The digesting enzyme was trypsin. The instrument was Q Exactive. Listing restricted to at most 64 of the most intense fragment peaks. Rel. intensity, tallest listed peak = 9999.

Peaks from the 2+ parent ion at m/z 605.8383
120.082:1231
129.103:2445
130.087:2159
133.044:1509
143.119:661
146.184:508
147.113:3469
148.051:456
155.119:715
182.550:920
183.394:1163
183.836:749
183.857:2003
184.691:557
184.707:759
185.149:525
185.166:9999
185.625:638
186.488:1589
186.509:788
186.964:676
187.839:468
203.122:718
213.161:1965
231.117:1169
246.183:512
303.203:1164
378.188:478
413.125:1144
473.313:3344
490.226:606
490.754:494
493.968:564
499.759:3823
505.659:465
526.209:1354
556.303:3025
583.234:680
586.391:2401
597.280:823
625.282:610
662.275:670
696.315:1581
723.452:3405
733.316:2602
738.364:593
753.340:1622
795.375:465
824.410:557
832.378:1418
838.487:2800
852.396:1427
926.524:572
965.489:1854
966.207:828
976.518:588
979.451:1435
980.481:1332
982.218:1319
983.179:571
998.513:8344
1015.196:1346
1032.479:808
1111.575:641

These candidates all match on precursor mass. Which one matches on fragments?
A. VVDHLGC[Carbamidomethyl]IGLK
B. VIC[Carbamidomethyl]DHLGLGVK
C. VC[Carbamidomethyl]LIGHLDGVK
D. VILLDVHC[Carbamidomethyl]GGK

Chosen: B (VIC[Carbamidomethyl]DHLGLGVK).

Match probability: 99%
Peak identities: 129.10 y1-H2O | 130.09 y1-NH3 | 133.04 C(cam) immonium | 147.11 y1 | 185.17 a2 | 213.16 b2 | 246.18 y2 | 303.20 y3 | 413.13 internal-C[Carbamidomethyl]DH | 473.31 y5 | 490.75 y9-H2O(2+) | 499.76 y9(2+) | 526.21 internal-IC[Carbamidomethyl]DH | 556.30 y10(2+) | 586.39 y6 | 597.28 a5 | 625.28 b5 | 723.45 y7 | 738.36 b6 | 795.38 b7 | 838.49 y8 | 965.49 b9 | 998.51 y9